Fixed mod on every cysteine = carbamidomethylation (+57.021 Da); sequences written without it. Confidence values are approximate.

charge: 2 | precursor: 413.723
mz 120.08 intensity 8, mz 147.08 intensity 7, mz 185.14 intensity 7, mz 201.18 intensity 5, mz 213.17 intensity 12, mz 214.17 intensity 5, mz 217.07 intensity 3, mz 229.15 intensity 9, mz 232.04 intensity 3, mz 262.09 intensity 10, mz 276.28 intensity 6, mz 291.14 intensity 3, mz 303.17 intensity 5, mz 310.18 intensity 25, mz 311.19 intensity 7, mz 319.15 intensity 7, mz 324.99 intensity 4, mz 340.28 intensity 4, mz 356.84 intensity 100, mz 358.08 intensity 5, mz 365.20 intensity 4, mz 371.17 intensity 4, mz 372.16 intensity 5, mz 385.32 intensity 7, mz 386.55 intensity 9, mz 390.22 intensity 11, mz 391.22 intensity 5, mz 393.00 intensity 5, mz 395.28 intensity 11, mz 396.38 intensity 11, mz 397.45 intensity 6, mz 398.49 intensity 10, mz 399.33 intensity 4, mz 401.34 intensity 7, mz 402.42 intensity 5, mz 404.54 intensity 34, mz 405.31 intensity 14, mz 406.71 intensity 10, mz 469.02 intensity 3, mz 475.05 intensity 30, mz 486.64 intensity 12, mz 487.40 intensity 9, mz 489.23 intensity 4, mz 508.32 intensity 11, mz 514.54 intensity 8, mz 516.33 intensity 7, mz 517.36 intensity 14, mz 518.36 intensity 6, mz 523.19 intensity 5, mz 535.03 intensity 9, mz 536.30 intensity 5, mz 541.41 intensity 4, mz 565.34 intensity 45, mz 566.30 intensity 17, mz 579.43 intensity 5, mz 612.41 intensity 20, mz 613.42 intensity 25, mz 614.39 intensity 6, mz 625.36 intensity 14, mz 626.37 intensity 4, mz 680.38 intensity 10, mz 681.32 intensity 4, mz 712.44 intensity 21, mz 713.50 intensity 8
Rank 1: GGFGVVYK (confidence 0.99)
Modified residues: none
Explained intensity: 49%
Cleavages seen: 5 of 7
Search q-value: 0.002
Protein match: Protein kinase domain-containing protein (CHLRE_16g664850v5, A0A2K3CTS3)
Species: Chlamydomonas reinhardtii
Order taken from the database: none
Annotated peaks: 356.84 [y6^2] | 565.34 [y5] | 404.54 [parent-H2O^2] | 310.18 [y2] | 712.44 [y6] | 566.30 [y5 13C] | 517.36 [b6] | 390.22 [a5] | 508.32 [y4] | 262.09 [b3] | 680.38 [b7] | 120.08 [F immonium] | 713.50 [y6 13C] | 319.15 [b4] | 147.08 [y1] | 518.36 [b6 13C] | 681.32 [b7 13C] | 291.14 [a4]

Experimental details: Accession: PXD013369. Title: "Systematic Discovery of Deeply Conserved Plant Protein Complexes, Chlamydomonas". Sampled organism(s): Chlamydomonas reinhardtii. Conditions of this sample: run type: fraction series; strain: UTEX 2337 (cell wall-less); material: whole cells; extract: nuclear extract (CelLytic PN kit); method: size exclusion fractionation (BioSep-SEC-s4000), Orbitrap Fusion; fraction: 34. Digestion protease: trypsin. Fragment m/z values are accurate only to about 0.5.